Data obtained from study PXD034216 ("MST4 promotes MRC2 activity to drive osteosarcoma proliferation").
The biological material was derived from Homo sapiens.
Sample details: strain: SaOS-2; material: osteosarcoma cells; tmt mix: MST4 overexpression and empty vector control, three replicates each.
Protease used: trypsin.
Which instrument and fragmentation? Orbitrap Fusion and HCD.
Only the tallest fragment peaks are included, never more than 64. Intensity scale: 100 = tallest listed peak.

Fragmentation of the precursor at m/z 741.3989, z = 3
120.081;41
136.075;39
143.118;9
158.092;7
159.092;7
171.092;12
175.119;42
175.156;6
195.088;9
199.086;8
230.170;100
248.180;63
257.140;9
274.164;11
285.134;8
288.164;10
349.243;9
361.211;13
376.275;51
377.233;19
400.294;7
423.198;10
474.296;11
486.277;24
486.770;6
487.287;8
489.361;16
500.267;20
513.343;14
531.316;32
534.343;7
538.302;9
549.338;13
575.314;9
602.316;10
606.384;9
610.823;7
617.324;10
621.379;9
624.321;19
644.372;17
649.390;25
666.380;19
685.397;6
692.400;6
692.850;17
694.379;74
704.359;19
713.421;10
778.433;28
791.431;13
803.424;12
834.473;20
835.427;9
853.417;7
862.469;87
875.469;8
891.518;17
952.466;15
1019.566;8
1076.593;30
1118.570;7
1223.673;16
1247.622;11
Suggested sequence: (+229.16)-MLGYPAHFGQLEC(+57.02)LK(+229.16) (prob. 0.99)
Modifications: a TMT 6/10/11-plex tag on the N-terminus, carbamidomethylation on C13 and a TMT 6/10/11-plex tag on K15
Theoretical neutral mass: 2221.1793 Da
Error: -2.0 ppm
Explained intensity: 57%
Cleavages seen: 14 of 14
Source protein: AP-1 complex subunit gamma-1 (AP1G1, O43747)
Protein positions: 58-72
Taxon: Homo sapiens
Peptide ends: one end was not made by the enzyme
Annotation: 120.081 -> imm(F), 136.075 -> imm(Y), 230.170 -> tag ion, 257.140 -> int(HF-CO), 285.134 -> int(HF), 361.211 -> b1, 376.275 -> y1, 474.296 -> b2, 489.361 -> y2, 500.267 -> b7++, 531.316 -> b3, 602.316 -> b9++, 649.390 -> y3, 666.380 -> a4, 694.379 -> b4, 778.433 -> y4, 791.431 -> b5, 834.473 -> a6, 862.469 -> b6, 891.518 -> y5, 1019.566 -> y6, 1076.593 -> y7, 1223.673 -> y8